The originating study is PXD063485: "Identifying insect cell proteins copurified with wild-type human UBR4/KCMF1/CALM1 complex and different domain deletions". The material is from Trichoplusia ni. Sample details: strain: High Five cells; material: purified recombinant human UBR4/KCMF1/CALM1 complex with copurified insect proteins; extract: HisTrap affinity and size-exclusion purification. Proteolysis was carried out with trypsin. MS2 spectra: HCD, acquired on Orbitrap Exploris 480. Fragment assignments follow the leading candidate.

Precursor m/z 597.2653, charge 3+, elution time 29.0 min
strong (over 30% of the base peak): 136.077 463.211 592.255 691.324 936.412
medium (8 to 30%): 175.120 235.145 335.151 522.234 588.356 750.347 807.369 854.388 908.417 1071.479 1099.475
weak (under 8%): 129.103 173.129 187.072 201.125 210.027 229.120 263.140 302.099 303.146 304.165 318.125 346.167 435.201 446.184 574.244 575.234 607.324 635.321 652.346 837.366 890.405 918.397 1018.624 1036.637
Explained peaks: y1 175.120, y2 335.151, y3 463.211, y4 592.255, y5 691.324, y5²⁺ 346.167, y6 854.388, b3 435.201, b4 522.234, b5 635.321, b6 750.347, b7 807.369, b8 936.412, b9 1099.475, y2-NH3 318.125, y3-NH3 446.184, y4-H2O 574.244, y4-NH3 575.234, y6-NH3 837.366, b2-NH3 303.146, b8-H2O 918.397, a5 607.324, a8 908.417, a9 1071.479, int(SI-CO) 173.129, int(GE) 187.072, int(SI) 201.125, int(ID) 229.120, int(YV-CO) 235.145, int(YV) 263.140, int(DGE) 302.099, immonium Y 136.077
Match: YRDSIDGEYVEQC(+57.02)R (very high)
PTMs: carbamidomethylation on C13 | Chemical formula: C74H112N22O28S | Intensity explained: 95% | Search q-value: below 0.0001 | Source protein: Dedicator of cytokinesis protein 3 isoform X1 (LOC113502591, A0A7E5WH49) | Position in protein: 1736-1749 | Taxon: Trichoplusia ni | Observed mass: 1788.774 Da | Order not shown by the fragments: Y1-D3